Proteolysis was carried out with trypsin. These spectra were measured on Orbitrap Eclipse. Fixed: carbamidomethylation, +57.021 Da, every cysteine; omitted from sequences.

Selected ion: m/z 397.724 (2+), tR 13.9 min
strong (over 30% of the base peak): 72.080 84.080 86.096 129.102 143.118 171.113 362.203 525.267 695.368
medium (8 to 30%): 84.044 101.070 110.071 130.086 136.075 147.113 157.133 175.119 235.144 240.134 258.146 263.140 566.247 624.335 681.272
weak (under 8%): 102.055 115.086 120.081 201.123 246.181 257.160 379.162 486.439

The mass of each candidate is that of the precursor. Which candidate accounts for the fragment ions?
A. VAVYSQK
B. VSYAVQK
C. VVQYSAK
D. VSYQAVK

A, VAVYSQK. The b and y ions that match come to 7 for A, 2 for B, 2 for C and 3 for D.

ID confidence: almost certain
Ion assignments:
ion	m/z
Imm-V	72.080
a2	143.118
b2	171.113
y4	525.267
Imm-K-NH3	84.080
y1-H2O	129.102
y3	362.203
y6	695.368
y5	624.335
y1	147.113
Imm-Y	136.075
y1-NH3	130.086
y2-NH3	258.146
Imm-Q	101.070
Imm-Q-NH3	84.044
y4++	263.140
y2-H2O	257.160
int(YSQ)	379.162